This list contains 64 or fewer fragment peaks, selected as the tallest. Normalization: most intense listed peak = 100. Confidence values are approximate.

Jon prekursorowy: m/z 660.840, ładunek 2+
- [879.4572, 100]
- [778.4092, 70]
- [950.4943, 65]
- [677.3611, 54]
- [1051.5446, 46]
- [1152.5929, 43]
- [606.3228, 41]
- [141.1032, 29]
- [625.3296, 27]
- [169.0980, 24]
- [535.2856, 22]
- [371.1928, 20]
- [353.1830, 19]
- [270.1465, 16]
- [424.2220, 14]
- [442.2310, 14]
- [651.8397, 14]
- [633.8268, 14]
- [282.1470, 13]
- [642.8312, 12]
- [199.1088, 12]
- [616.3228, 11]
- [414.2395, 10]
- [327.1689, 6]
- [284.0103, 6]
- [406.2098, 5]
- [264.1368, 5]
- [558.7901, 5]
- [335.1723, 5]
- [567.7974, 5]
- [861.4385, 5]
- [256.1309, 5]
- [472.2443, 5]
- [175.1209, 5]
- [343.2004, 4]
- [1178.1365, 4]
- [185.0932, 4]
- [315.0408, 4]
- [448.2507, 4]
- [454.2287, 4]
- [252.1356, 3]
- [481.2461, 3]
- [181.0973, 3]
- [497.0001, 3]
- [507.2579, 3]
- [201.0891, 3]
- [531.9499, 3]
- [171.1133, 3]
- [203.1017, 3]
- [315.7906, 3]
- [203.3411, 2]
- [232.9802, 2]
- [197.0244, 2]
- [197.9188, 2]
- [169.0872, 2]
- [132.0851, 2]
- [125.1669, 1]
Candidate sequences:
1. APTTATTAASTTAR | 0.90
Monoisotopic mass: 1319.6681 Da | Matched intensity: 85% | Cleavages seen: 11 of 13 | Protein match: Mucin-like protein 1 (MUCL1, Q96DR8) | Position in protein: 57-70 | Organism: Homo sapiens | Stretches of unproven order: T11-A13
Labelled peaks:
175.12	y1
448.25	y4
535.29	y5
606.32	y6
677.36	y7
778.41	y8
879.46	y9
950.49	y10
1051.54	y11
1152.59	y12
625.33	y13(2+)
169.10	b2
270.15	b3
371.19	b4
442.23	b5
861.44	y9-18
567.80	y12-18(2+)
616.32	y13-18(2+)
252.14	b3-18
353.18	b4-18
424.22	b5-18
141.10	a2
343.20	a4
414.24	a5
651.84	precursor-18(2+)
171.11	int(PT-28)
181.10	int(PT-18)
185.09	int(TT-18)
199.11	int(PT)
203.10	int(TT)
472.24	int(PTTAT)

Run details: Organism(s): Homo sapiens. Precursor fragmentation: HCD.